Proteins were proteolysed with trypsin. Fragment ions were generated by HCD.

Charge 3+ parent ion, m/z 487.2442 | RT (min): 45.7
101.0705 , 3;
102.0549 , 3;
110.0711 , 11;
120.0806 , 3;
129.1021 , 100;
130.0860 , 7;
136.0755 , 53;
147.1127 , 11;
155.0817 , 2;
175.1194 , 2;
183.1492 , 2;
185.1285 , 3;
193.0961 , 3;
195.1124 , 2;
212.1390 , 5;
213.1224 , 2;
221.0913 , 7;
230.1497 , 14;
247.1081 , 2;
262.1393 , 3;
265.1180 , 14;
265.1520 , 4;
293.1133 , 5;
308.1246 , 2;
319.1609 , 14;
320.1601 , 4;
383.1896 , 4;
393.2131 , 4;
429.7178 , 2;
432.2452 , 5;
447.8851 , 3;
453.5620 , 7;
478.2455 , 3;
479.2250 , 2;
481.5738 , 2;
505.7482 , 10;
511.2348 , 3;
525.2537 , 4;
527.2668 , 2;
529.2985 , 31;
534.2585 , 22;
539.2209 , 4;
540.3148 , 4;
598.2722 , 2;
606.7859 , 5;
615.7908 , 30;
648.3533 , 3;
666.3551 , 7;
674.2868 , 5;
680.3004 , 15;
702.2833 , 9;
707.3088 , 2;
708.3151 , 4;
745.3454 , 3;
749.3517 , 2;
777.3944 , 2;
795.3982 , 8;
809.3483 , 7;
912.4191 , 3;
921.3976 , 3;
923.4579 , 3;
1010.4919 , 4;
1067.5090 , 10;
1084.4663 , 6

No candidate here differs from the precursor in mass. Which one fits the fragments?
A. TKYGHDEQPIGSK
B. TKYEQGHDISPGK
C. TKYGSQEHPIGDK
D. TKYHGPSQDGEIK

Answer: C
Matched ions (b and y): 8 for A, 6 for B, 16 for C and 6 for D.

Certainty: 99%
Identified fragments:
imm Q	101.07
imm E	102.05
imm H	110.07
y1-H2O	129.10
y1-NH3	130.09
imm Y	136.08
y1	147.11
YG-CO internal	193.10
b2-H2O	212.14
b2-NH3	213.12
YG internal	221.09
b2	230.15
y2	262.14
y5++	265.15
YGS internal	308.12
y3	319.16
PIGD internal	383.19
b3	393.21
y4	432.25
y12+++	453.56
y9++	505.75
y10-H2O++	525.25
y5	529.30
y10++	534.26
y11-H2O++	606.79
y11++	615.79
y6	666.36
y7-H2O	777.39
y7	795.40
y8	923.46
y9	1010.49
y10	1067.51